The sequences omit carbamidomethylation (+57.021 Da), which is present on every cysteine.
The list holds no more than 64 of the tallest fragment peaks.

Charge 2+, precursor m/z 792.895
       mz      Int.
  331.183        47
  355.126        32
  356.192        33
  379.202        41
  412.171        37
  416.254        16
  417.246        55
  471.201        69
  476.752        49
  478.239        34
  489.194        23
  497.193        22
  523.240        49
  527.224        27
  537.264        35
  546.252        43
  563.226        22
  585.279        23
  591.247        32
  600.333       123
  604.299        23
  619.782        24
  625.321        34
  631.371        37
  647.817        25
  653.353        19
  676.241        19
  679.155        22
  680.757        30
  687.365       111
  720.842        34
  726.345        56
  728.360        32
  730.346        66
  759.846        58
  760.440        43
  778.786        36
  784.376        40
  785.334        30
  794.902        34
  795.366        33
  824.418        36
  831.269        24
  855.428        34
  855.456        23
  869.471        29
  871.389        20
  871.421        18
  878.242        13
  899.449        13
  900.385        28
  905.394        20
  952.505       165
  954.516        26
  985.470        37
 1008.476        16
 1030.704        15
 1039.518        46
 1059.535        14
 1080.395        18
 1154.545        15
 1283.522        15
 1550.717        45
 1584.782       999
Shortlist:
1. KSQSDSPPASPSPTAK | 90%
Mods: none
Calculated mass: 1583.7791 Da
Intensity explained: 53%
Source protein: Protein phosphatase 1, regulatory subunit 12B (Ppp1r12b, A0A571BGD8)
Residues: 16-31
Organism: Mus musculus
Precursor neutral mass: 1583.775 Da
Explained peaks: p at 1584.782 | y10 at 952.505 | y6 at 600.333 | y7 at 687.365 | b7 at 730.346 | y10(2+) at 476.752 | b5 at 546.252 | p-NH3(2+) at 784.376 | b10 at 985.470 | int PPASPS at 537.264 | b12(2+) at 585.279 | y9 at 855.456 | y4 at 416.254

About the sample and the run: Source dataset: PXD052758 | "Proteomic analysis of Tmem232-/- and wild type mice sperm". Biological source: Mus musculus. Sample conditions: material: sperm from caudal epididymis; time: 8 weeks old; multiplexed genotypes: Tmem232 knockout and wild type. The protein sample was treated with trypsin for digestion. Spectrometer: timsTOF Pro. Peaks come from MaxQuant's processed lists, in which most multiply charged fragments are given as 1+.